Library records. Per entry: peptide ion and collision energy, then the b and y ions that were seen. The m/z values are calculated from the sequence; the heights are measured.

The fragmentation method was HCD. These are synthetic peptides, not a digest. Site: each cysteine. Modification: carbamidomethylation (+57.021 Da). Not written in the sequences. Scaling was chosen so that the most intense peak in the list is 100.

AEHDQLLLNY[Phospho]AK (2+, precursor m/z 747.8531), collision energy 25
<peaks>
147.113 / 20 y1
218.150 / 7 y2
338.146 / 17 b3
453.173 / 17 b4
461.180 / 6 y3
575.223 / 17 y4
581.231 / 8 b5
639.282 / 6 b10^2+
647.813 / 100 y10^2+
688.307 / 25 y5
694.315 / 23 b6
712.334 / 5 y11^2+
801.391 / 30 y6
807.400 / 22 b7
914.475 / 7 y7
920.484 / 15 b8
1157.560 / 26 y9
1277.556 / 6 b10
</peaks>

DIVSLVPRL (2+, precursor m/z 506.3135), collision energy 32
<peaks>
229.118 / 40 b2
328.187 / 7 b3
385.256 / 22 y3
415.219 / 4 b4
484.324 / 31 y4
597.408 / 24 y5
684.440 / 100 y6
783.509 / 65 y7
</peaks>

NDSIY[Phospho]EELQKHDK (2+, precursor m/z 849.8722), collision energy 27
<peaks>
147.113 / 6 y1
230.077 / 31 b2
262.140 / 14 y2
317.109 / 17 b3
399.199 / 34 y3
430.193 / 5 b4
527.294 / 22 y4
635.279 / 17 y9^2+
655.352 / 21 y5
673.223 / 12 b5
691.821 / 19 y10^2+
719.306 / 3 b11^2+
735.337 / 100 y11^2+
768.436 / 19 y6
776.819 / 30 b12^2+
792.851 / 29 y12^2+
897.479 / 16 y7
931.308 / 9 b7
1026.521 / 24 y8
1044.392 / 8 b8
1269.551 / 44 y9
1300.546 / 2 b10
1382.635 / 7 y10
1469.667 / 5 y11
1552.632 / 2 b12
</peaks>

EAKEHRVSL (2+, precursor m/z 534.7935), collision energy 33
<peaks>
110.071 / 2 imm(H)
132.102 / 4 y1
201.087 / 5 b2
219.134 / 12 y2
306.185 / 4 y5^2+
329.182 / 3 b3
376.196 / 5 b6^2+
425.730 / 6 b7^2+
434.754 / 54 y7^2+
458.225 / 9 b4
469.246 / 60 b8^2+
470.272 / 40 y8^2+
474.303 / 24 y4
611.362 / 100 y5
740.405 / 88 y6
751.385 / 3 b6
868.500 / 28 y7
937.485 / 3 b8
939.537 / 3 y8
</peaks>

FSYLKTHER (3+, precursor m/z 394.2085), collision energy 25
<peaks>
175.119 / 4 y1
221.114 / 1 y3^2+
235.108 / 9 b2
271.638 / 2 y4^2+
304.162 / 3 y2
335.685 / 13 y5^2+
392.227 / 23 y6^2+
441.220 / 8 y3
473.759 / 52 y7^2+
517.275 / 100 y8^2+
542.268 / 25 y4
670.363 / 20 y5
783.447 / 7 y6
</peaks>

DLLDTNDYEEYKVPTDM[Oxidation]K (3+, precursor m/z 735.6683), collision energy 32
<peaks>
147.113 / 5 y1
229.118 / 100 b2
294.148 / 33 y2
304.141 / 1 y5^2+
342.202 / 8 b3
409.175 / 6 y3
457.229 / 3 b4
499.255 / 1 y8^2+
510.223 / 4 y4
558.277 / 1 b5
607.276 / 84 y5
628.297 / 2 y10^2+
706.344 / 17 y6
709.829 / 7 y11^2+
767.343 / 5 y12^2+
824.364 / 7 y13^2+
834.439 / 8 y7
874.888 / 14 y14^2+
932.401 / 17 y15^2+
988.943 / 9 y16^2+
997.502 / 9 y8
1126.545 / 6 y9
1255.588 / 6 y10
1418.651 / 3 y11
1533.678 / 1 y12
</peaks>

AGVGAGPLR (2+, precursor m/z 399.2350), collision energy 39
<peaks>
129.066 / 9 b2
175.119 / 23 y1
228.134 / 2 b3
257.161 / 2 y5^2+
285.156 / 2 b4
288.203 / 2 y2
385.256 / 7 y3
442.277 / 28 y4
513.314 / 17 y5
570.336 / 100 y6
669.404 / 4 y7
726.426 / 6 y8
</peaks>

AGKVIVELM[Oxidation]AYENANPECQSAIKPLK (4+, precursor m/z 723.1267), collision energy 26
<peaks>
147.113 / 17 y1
257.161 / 10 b3
349.216 / 7 b7^2+
356.229 / 19 b4
357.250 / 52 y3
405.758 / 14 b8^2+
469.313 / 40 b5
479.276 / 33 b9^2+
485.345 / 19 y4
514.794 / 10 b10^2+
568.382 / 38 b6
598.429 / 7 y5
635.845 / 71 y11^2+
644.988 / 7 y17^3+
692.866 / 57 y12^2+
693.999 / 29 y18^3+
697.424 / 57 b7
728.385 / 19 y13^2+
731.694 / 19 y19^3+
753.387 / 7 b14^2+
756.498 / 14 y7
785.406 / 48 y14^2+
810.508 / 43 b8
849.928 / 88 y15^2+
878.449 / 7 y23^3+
884.556 / 7 y8
923.456 / 12 b17^2+
931.459 / 81 y16^2+
957.544 / 14 b9
966.978 / 100 y17^2+
1028.581 / 19 b10
1040.495 / 29 y18^2+
1044.587 / 14 y9
1173.630 / 7 y10
1270.682 / 48 y11
</peaks>

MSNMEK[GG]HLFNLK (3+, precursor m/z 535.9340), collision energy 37
<peaks>
147.113 / 100 y1
219.080 / 23 b2
260.197 / 46 y2
261.158 / 44 y4^2+
333.123 / 21 b3
374.240 / 50 y3
507.298 / 25 y7^2+
521.308 / 64 y4
571.819 / 12 y8^2+
634.392 / 51 y5
637.340 / 21 y9^2+
694.361 / 7 y10^2+
737.877 / 23 y11^2+
771.451 / 63 y6
1013.589 / 21 y7
1142.632 / 21 y8
1273.672 / 9 y9
</peaks>

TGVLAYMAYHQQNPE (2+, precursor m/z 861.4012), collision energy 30
<peaks>
148.060 / 2 y1
159.076 / 7 b2
245.113 / 100 y2
258.145 / 41 b3
359.156 / 7 y3
371.229 / 9 b4
442.266 / 11 b5
605.329 / 4 b6
615.273 / 2 y5
736.370 / 2 b7
752.332 / 9 y6
807.407 / 3 b8
915.396 / 6 y7
970.470 / 3 b9
986.433 / 7 y8
1117.473 / 10 y9
1235.588 / 5 b11
1280.536 / 14 y10
1351.574 / 9 y11
1363.646 / 7 b12
1464.658 / 3 y12
1477.689 / 18 b13
</peaks>

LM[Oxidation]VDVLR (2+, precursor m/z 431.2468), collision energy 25
<peaks>
175.119 / 4 y1
261.127 / 20 b2
288.203 / 3 y2
360.195 / 3 b3
374.705 / 12 y6^2+
387.271 / 11 y3
475.222 / 1 b4
502.298 / 27 y4
601.367 / 100 y5
748.402 / 24 y6
</peaks>

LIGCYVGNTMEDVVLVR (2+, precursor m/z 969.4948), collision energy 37
<peaks>
175.119 / 46 y1
227.175 / 22 b2
274.187 / 8 y2
284.197 / 11 b3
387.271 / 18 y3
486.340 / 10 y4
585.408 / 51 y5
700.435 / 17 y6
829.478 / 10 y7
960.518 / 17 y8
1061.566 / 17 y9
1175.609 / 13 y10
1232.630 / 100 y11
1331.699 / 35 y12
1494.762 / 19 y13
1711.814 / 12 y15
</peaks>

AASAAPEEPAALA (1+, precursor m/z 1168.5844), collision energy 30
<peaks>
274.176 / 6 y3
301.151 / 36 b4
372.188 / 32 b5
442.266 / 100 y5
469.241 / 14 b6
571.309 / 9 y6
727.326 / 23 b8
797.404 / 76 y8
868.441 / 15 y9
895.416 / 7 b10
966.453 / 11 b11
</peaks>